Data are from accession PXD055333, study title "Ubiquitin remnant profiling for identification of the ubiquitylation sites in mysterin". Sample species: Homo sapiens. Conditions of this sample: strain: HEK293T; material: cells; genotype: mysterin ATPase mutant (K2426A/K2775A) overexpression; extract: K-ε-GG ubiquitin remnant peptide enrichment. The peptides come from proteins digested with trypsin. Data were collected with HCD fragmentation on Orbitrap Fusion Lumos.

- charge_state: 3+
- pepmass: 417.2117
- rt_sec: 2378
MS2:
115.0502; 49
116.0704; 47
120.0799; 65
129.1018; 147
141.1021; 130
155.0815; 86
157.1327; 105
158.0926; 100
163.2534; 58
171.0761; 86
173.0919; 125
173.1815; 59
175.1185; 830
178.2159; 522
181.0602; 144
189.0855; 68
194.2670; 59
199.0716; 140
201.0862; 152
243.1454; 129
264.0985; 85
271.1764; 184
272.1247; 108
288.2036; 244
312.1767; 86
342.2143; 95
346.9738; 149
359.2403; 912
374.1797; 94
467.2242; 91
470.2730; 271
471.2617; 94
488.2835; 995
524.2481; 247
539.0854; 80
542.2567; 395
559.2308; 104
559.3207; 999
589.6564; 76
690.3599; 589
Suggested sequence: ESTK(gg)MAEAIR [0.99]
Elemental formula: C50H88N16O19S | Calculated mass: 1248.6132 Da | Precursor error: +0.0 ppm | Share of listed intensity explained: 70% | Cleavages seen: 6 of 9 | Organism: Homo sapiens | Measured neutral mass: 1248.613 Da
Assignments: y1-NH3+ (158.0926) | AE-CO internal (173.0919) | y1+ (175.1185) | a2+ (189.0855) | b2-H2O+ (199.0716) | AE internal (201.0862) | y2-NH3+ (271.1764) | b4-NH3++ (272.1247) | y2+ (288.2036) | y3-NH3+ (342.2143) | y3+ (359.2403) | y4-H2O+ (470.2730) | y4-NH3+ (471.2617) | y4+ (488.2835) | b4-H2O+ (542.2567) | y5+ (559.3207) | y6+ (690.3599)